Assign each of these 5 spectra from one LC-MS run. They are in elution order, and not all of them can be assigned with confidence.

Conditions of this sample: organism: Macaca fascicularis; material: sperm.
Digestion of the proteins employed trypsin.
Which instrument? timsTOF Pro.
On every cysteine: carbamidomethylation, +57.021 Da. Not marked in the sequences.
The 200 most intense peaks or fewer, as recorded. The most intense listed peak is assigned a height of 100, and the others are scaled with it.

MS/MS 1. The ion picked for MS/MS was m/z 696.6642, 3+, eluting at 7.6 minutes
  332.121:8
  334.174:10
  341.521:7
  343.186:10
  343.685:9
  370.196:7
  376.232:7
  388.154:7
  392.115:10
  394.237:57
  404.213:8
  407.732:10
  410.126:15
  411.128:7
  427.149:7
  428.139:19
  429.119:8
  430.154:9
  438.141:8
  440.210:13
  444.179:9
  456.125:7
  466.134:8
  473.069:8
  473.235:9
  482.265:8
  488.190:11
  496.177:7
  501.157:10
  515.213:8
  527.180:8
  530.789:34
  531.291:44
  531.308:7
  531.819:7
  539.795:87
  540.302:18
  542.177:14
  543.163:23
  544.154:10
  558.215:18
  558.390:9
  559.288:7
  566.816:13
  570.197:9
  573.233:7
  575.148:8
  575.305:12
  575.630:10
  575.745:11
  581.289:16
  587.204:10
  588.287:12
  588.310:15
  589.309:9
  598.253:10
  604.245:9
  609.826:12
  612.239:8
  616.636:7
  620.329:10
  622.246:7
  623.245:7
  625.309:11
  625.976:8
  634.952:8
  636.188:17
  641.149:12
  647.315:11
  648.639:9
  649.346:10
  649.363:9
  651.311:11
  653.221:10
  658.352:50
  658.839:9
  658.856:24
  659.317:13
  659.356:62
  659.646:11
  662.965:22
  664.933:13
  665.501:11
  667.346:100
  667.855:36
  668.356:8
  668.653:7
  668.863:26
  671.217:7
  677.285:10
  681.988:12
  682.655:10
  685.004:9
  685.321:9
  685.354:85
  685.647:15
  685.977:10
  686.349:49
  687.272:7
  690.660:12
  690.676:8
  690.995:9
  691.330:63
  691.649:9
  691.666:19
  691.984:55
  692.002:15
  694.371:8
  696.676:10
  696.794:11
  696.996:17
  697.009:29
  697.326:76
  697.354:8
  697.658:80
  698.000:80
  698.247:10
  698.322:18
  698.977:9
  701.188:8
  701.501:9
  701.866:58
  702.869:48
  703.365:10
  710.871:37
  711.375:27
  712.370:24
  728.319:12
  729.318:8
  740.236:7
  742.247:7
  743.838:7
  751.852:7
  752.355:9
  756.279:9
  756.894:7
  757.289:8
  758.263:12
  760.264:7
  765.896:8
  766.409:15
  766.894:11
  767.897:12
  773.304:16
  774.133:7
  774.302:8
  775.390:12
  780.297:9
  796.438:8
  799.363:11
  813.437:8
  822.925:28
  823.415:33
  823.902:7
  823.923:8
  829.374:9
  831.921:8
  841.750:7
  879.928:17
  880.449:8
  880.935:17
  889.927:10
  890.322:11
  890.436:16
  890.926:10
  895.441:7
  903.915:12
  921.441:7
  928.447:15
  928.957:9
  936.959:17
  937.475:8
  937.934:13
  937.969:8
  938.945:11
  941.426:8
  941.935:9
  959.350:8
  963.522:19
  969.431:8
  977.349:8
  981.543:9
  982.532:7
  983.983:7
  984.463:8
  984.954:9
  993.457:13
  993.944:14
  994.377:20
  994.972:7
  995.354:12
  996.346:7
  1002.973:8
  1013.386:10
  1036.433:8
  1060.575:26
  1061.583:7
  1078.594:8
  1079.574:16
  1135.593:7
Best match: NTNNNQSPS[Dehydrated]APPAKPPSTQR
Est. probability: 10%
Also possible: NTNNNQSPSAPPAKPPS[Dehydrated]TQR, probability 10%; NTNNNQSPSAPPAKPPST[Dehydrated]QR, probability 10%
Neutral mass: 2086.971 Da
Peaks accounted for for the first candidate: 404.213 -> y3, 588.310 -> y5, 685.354 -> y6, 343.186 -> y6(2+), 813.437 -> y7, 981.543 -> y9, 1078.594 -> y10, 539.795 -> y10(2+), 575.305 -> y11(2+), 609.826 -> y12(2+), 658.352 -> y13(2+), 701.866 -> y14(2+), 765.896 -> y15(2+), 822.925 -> y16(2+), 879.928 -> y17(2+), 936.959 -> y18(2+), 444.179 -> b4, 558.215 -> b5, 773.304 -> b7, 473.235 -> y4-H2O, 667.346 -> y6-H2O, 334.174 -> y6-H2O(2+), 963.522 -> y9-H2O, 482.265 -> y9-H2O(2+), 1060.575 -> y10-H2O, 530.789 -> y10-H2O(2+), 531.291 -> y10-NH3(2+), 649.346 -> y13-H2O(2+), 756.894 -> y15-H2O(2+), 928.447 -> y18-NH3(2+), 427.149 -> b4-NH3, 756.279 -> b7-NH3, 690.660 -> p-H2O(3+), 696.676 -> p(3+), 540.302 -> y10(2+) M+1, 589.309 -> y5 M+1, 658.856 -> y13(2+) M+1, 690.995 -> p-H2O(3+) M+1, 774.302 -> b7 M+1, 1061.583 -> y10-H2O M+1

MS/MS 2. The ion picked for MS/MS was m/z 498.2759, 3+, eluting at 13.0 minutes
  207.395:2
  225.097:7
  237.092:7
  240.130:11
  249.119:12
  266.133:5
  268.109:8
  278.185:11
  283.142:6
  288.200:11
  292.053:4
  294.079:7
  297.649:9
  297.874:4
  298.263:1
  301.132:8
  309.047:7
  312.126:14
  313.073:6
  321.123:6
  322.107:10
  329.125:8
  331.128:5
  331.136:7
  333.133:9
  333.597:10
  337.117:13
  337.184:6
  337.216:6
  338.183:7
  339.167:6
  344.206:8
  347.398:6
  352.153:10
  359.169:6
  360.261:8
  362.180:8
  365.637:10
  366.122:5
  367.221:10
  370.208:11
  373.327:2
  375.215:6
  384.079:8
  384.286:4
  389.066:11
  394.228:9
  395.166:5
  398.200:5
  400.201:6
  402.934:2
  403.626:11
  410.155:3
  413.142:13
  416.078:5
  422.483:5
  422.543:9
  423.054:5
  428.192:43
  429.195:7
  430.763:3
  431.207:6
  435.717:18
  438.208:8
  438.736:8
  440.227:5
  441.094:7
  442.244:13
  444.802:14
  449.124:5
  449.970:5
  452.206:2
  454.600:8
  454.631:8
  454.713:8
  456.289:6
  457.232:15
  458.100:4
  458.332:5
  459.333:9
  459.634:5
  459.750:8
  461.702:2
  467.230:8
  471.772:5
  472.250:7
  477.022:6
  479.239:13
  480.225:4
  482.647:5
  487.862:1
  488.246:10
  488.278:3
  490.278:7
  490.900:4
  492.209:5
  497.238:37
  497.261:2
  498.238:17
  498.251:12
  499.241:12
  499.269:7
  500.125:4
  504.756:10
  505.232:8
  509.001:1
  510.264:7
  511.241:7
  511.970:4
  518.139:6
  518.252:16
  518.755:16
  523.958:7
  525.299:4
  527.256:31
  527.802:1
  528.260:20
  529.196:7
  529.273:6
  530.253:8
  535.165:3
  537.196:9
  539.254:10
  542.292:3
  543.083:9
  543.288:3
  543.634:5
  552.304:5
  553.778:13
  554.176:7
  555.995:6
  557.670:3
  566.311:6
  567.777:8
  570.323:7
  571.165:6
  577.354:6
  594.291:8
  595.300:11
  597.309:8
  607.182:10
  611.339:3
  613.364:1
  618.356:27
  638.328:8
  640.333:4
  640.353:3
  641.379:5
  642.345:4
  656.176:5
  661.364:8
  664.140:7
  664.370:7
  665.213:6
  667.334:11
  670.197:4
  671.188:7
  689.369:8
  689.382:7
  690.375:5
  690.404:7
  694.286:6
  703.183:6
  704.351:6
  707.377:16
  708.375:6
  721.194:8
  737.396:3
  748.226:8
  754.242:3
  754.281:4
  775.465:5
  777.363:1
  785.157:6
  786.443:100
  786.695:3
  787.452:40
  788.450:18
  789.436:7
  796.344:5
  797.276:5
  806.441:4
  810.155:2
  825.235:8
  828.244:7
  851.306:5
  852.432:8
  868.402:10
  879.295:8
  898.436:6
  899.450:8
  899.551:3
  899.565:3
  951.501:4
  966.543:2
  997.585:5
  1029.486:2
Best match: HSSGKPIPACVVLK
Est. probability: 70%
Neutral mass: 1491.806 Da
Peaks accounted for: 458.332 -> y4, 618.356 -> y5, 786.443 -> y7, 225.097 -> b2, 312.126 -> b3, 594.291 -> b6, 297.649 -> b6(2+), 707.377 -> b7, 518.252 -> b10(2+), 567.777 -> b11(2+), 490.278 -> y9-NH3(2+), 689.369 -> b7-H2O, 329.125 -> int(PAC), 331.136 -> int(ACV), 359.169 -> int(CVV), 428.192 -> int(PACV), 472.250 -> int(CVVL), 527.256 -> int(PACVV), 539.254 -> int(PIPAC), 638.328 -> int(PIPACV), 429.195 -> int(PACV) M+1, 518.755 -> b10(2+) M+1, 528.260 -> int(PACVV) M+1, 690.375 -> b7-H2O M+1, 708.375 -> b7 M+1, 787.452 -> y7 M+1, 788.450 -> y7 M+2

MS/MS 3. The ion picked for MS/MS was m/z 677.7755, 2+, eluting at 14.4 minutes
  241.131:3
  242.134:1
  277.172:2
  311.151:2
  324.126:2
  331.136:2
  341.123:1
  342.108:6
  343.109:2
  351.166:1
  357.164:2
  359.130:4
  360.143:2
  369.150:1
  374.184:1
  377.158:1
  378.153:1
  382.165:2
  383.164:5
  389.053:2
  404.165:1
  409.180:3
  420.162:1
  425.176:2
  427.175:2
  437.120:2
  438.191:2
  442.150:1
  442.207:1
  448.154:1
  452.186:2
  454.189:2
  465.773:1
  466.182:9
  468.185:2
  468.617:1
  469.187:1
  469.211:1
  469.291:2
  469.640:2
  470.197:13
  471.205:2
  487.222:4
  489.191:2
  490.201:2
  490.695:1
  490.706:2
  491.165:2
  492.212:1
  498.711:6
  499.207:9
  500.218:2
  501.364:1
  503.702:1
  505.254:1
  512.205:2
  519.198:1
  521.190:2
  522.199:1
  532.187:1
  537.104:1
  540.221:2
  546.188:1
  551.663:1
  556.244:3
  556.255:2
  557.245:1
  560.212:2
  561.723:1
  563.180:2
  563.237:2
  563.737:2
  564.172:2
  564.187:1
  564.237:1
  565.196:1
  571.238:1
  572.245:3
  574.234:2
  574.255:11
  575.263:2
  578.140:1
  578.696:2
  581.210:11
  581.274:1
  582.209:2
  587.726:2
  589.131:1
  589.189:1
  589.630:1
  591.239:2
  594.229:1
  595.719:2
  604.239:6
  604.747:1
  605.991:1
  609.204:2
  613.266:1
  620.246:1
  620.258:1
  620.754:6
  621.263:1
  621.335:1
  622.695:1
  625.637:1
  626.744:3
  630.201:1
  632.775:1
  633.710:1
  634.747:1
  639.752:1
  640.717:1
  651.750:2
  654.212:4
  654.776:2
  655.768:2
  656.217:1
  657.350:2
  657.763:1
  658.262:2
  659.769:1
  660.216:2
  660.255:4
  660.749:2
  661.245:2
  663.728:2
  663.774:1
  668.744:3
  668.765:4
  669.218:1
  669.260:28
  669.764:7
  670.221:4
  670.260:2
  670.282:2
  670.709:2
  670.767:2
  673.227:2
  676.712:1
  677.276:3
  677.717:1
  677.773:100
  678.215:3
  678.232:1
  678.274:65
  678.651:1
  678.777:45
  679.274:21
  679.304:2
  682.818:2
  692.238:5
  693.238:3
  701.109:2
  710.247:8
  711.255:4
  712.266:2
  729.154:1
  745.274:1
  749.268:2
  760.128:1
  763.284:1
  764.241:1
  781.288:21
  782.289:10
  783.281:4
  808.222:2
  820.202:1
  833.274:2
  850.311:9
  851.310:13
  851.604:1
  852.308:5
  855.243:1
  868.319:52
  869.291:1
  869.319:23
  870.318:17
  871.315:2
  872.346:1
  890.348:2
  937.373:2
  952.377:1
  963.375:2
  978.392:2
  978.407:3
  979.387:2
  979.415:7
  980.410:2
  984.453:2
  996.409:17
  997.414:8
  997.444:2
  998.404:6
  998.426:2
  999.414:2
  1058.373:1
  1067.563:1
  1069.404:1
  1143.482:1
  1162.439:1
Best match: NN[Ammonia-loss]FKSAEDCMR
Est. probability: 65%
Also possible: N[Ammonia-loss]NFKSAEDCMR, probability 10%
Neutral mass: 1353.536 Da
Peaks accounted for for the first candidate: 466.182 -> y3, 581.210 -> y4, 710.247 -> y5, 781.288 -> y6, 868.319 -> y7, 996.409 -> y8, 498.711 -> y8(2+), 1143.482 -> y9, 572.245 -> y9(2+), 620.754 -> y10(2+), 359.130 -> b3, 487.222 -> b4, 574.255 -> b5, 564.172 -> y4-NH3, 692.238 -> y5-H2O, 763.284 -> y6-H2O, 850.311 -> y7-H2O, 978.407 -> y8-H2O, 979.387 -> y8-NH3, 490.201 -> y8-NH3(2+), 563.237 -> y9-H2O(2+), 563.737 -> y9-NH3(2+), 341.123 -> b3-H2O, 342.108 -> b3-NH3, 469.211 -> b4-H2O, 470.197 -> b4-NH3, 556.255 -> b5-H2O, 872.346 -> b8-NH3, 331.136 -> a3, 668.765 -> p-H2O(2+), 669.260 -> p-NH3(2+), 677.773 -> p(2+), 343.109 -> b3-NH3 M+1, 490.706 -> y8-NH3(2+) M+1, 564.237 -> y9-NH3(2+) M+1, 575.263 -> b5 M+1, 582.209 -> y4 M+1, 669.764 -> p-NH3(2+) M+1, 670.260 -> p-NH3(2+) M+2, 670.767 -> p-NH3(2+) M+3, 678.274 -> p(2+) M+1, 678.777 -> p(2+) M+2, 679.274 -> p(2+) M+3, 693.238 -> y5-H2O M+1, 711.255 -> y5 M+1, 782.289 -> y6 M+1, 869.319 -> y7 M+1, 870.318 -> y7 M+2, 871.315 -> y7 M+3, 997.414 -> y8 M+1

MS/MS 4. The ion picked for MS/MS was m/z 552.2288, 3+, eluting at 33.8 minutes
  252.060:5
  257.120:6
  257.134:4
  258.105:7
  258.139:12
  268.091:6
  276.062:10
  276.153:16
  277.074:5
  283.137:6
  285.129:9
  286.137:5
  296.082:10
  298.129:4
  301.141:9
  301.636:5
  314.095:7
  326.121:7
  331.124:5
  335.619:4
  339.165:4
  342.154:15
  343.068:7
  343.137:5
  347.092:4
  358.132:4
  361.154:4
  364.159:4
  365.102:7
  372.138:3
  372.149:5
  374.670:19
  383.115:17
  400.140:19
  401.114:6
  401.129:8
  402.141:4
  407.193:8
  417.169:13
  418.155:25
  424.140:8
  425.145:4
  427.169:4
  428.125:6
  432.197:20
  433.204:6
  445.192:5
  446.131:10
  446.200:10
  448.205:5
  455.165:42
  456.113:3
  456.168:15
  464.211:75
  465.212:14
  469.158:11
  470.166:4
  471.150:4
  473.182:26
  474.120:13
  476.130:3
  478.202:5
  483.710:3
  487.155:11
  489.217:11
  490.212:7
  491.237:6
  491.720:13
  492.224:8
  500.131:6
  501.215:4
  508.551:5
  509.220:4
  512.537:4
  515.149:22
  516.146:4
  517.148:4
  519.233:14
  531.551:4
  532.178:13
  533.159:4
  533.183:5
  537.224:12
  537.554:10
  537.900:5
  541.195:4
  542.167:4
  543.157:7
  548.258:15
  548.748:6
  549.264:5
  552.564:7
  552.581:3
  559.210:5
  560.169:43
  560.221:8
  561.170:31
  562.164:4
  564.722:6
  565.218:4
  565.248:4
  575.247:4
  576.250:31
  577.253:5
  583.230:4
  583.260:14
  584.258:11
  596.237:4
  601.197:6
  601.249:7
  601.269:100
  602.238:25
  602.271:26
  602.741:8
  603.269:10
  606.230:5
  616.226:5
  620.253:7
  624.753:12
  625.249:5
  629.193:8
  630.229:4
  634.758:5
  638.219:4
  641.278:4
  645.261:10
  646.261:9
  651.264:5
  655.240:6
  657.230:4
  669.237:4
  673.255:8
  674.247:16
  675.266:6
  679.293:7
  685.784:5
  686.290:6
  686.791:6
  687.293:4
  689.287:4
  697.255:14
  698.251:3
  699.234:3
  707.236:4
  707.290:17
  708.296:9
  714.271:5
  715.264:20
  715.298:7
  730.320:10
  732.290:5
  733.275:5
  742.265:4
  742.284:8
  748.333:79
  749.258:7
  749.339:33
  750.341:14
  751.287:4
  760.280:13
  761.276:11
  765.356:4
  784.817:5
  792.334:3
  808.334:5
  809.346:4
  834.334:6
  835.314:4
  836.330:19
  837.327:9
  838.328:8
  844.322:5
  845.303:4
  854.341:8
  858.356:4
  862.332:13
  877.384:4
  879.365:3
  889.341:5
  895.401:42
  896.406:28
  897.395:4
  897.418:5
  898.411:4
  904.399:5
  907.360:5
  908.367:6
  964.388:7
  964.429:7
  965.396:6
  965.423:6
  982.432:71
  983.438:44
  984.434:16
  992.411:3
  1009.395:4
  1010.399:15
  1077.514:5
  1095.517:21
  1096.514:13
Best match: NT[Dehydrated]SDCISFFHGMEK
Est. probability: 40%
Also possible: NTS[Dehydrated]DCISFFHGMEK, probability 30%; NTSD[Dehydrated]CISFFHGMEK, probability 15%
Neutral mass: 1653.665 Da
Peaks accounted for for the first candidate: 276.153 -> y2, 407.193 -> y3, 464.211 -> y4, 601.269 -> y5, 301.141 -> y5(2+), 748.333 -> y6, 374.670 -> y6(2+), 895.401 -> y7, 448.205 -> y7(2+), 982.432 -> y8, 491.720 -> y8(2+), 1095.517 -> y9, 548.258 -> y9(2+), 685.784 -> y11(2+), 400.140 -> b4, 560.169 -> b5, 673.255 -> b6, 760.280 -> b7, 907.360 -> b8, 596.237 -> b10(2+), 624.753 -> b11(2+), 258.139 -> y2-H2O, 446.200 -> y4-H2O, 583.260 -> y5-H2O, 730.320 -> y6-H2O, 877.384 -> y7-H2O, 964.429 -> y8-H2O, 1077.514 -> y9-H2O, 268.091 -> b3-NH3, 383.115 -> b4-NH3, 542.167 -> b5-H2O, 655.240 -> b6-H2O, 742.284 -> b7-H2O, 889.341 -> b8-H2O, 257.120 -> a3, 372.149 -> a4, 532.178 -> a5, 645.261 -> a6, 732.290 -> a7, 276.062 -> int(DC), 285.129 -> int(FH), 326.121 -> int(HGM), 342.154 -> int(FHG), 432.197 -> int(FFH), 446.131 -> int(T[Dehydrated]SDC), 455.165 -> int(HGME), 489.217 -> int(FFHG), 433.204 -> int(FFH) M+1, 456.168 -> int(HGME) M+1, 465.212 -> y4 M+1, 492.224 -> y8(2+) M+1, 533.183 -> a5 M+1, 561.170 -> b5 M+1, 584.258 -> y5-H2O M+1, 602.271 -> y5 M+1, 603.269 -> y5 M+2, 686.290 -> y11(2+) M+1, 686.791 -> y11(2+) M+2, 687.293 -> y11(2+) M+3, 749.339 -> y6 M+1, 750.341 -> y6 M+2, 896.406 -> y7 M+1, 983.438 -> y8 M+1, 984.434 -> y8 M+2, 1096.514 -> y9 M+1

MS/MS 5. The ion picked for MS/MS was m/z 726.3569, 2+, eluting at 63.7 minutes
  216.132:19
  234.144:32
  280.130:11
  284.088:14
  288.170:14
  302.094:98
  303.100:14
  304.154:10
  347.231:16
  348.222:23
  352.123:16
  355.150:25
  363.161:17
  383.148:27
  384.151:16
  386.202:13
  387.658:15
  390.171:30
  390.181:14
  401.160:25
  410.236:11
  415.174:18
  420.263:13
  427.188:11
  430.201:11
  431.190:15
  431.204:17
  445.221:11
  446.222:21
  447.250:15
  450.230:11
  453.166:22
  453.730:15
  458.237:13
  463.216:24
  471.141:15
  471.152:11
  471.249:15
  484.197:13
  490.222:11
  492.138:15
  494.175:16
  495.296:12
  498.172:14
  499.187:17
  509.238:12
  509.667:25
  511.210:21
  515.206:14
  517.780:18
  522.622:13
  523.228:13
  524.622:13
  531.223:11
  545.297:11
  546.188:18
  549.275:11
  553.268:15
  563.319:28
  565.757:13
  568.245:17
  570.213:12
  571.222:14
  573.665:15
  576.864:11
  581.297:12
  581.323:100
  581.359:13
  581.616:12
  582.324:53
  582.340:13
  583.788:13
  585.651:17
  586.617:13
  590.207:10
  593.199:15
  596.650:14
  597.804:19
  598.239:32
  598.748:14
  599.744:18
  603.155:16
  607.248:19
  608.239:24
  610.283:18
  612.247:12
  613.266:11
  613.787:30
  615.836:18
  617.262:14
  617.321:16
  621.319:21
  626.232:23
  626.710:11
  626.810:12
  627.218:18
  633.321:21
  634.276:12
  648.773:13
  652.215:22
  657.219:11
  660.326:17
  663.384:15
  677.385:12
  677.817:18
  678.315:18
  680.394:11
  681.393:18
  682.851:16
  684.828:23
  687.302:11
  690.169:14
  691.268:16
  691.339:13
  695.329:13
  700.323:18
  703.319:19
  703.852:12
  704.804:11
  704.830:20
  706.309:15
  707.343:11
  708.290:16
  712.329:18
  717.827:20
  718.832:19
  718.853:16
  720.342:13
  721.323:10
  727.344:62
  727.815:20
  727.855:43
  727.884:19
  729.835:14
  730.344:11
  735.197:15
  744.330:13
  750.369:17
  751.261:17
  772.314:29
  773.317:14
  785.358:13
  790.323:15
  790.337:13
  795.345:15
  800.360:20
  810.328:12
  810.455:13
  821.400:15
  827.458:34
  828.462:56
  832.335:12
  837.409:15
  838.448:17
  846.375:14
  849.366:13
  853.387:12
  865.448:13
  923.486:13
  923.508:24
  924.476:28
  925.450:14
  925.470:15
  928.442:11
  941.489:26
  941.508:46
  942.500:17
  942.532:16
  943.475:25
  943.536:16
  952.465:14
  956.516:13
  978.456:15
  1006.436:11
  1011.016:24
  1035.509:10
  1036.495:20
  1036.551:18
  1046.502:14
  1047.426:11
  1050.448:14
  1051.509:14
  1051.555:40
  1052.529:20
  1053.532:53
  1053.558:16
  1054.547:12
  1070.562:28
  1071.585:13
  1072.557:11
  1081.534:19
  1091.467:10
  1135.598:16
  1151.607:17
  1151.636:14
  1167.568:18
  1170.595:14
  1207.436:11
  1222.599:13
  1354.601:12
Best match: no confident match
Neutral mass: 1450.699 Da